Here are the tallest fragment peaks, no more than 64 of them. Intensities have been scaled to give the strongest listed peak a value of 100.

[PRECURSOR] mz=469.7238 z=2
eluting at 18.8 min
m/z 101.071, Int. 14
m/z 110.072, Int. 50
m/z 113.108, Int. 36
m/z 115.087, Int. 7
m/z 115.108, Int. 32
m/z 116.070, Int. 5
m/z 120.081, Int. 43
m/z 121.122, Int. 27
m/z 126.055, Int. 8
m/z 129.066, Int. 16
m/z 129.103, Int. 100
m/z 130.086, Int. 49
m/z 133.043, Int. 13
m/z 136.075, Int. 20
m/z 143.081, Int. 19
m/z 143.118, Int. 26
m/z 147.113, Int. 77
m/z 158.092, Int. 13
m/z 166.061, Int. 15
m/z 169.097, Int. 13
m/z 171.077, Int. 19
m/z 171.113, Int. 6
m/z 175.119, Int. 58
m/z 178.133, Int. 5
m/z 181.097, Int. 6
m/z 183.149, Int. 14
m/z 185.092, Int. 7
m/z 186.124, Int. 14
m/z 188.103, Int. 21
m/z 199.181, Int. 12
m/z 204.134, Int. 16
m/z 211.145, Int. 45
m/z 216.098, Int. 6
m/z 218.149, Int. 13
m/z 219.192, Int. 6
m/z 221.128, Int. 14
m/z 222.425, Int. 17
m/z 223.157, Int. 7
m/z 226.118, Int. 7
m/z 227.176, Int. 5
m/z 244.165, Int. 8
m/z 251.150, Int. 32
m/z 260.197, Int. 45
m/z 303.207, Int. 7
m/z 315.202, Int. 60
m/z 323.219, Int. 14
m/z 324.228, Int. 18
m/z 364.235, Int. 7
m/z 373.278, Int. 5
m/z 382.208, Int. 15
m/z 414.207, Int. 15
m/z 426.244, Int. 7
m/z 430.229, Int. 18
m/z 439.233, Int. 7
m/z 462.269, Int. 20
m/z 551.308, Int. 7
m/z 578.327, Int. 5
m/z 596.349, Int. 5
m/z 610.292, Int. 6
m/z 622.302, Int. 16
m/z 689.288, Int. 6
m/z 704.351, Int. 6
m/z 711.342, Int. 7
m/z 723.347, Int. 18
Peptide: NTTC(+57.02)FPAK
Probability: 0.99
Share of listed intensity explained: 35%
Cleavages seen: 6 of 7
Organism: Homo sapiens
Observed mass: 937.433 Da
Order not shown by the fragments: N1-T2
Peak assignments: 129.10 [y(1)-18]; 147.11 [y(1)]; 315.20 [y(3)]; 130.09 [y(1)-17]; 120.08 [F immonium]; 188.10 [a(2)]; 462.27 [y(4)]; 723.35 [y(6)]; 622.30 [y(5)]; 133.04 [C(cam) immonium]; 218.15 [y(2)]; 216.10 [b(2)]

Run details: Sample origin: Homo sapiens. The sample: material: liver tissue; method: LC-MS/MS, Q Exactive HF. Proteolytic enzyme: trypsin. Ions fragmented via HCD.